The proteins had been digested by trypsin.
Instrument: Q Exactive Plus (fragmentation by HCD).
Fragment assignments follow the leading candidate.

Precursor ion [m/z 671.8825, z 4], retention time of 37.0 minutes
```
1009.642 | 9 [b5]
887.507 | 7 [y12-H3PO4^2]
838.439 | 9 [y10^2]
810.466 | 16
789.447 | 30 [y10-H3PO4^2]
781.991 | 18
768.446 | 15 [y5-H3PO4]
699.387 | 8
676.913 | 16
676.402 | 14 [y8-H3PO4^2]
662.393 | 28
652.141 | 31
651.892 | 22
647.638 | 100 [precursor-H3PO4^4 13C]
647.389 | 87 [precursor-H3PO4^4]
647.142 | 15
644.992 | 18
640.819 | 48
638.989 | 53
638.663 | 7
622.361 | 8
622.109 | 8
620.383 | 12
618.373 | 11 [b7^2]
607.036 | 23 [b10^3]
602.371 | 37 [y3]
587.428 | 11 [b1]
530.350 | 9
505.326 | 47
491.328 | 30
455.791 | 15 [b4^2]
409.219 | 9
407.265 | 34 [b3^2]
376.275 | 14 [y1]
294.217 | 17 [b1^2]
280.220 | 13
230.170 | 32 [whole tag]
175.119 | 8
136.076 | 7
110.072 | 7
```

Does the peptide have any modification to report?
Yes, it carries a TMT 6/10/11-plex tag on the N-terminus, a TMT 6/10/11-plex tag on K1, a TMT 6/10/11-plex tag on K9, phosphorylation on S12 and a TMT 6/10/11-plex tag on K15.

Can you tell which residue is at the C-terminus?
K = lysine.

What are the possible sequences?
#1 (tmt)-K(tmt)PEPVPEPK(tmt)EPS(ph)PEK(tmt) (confidence 0.99)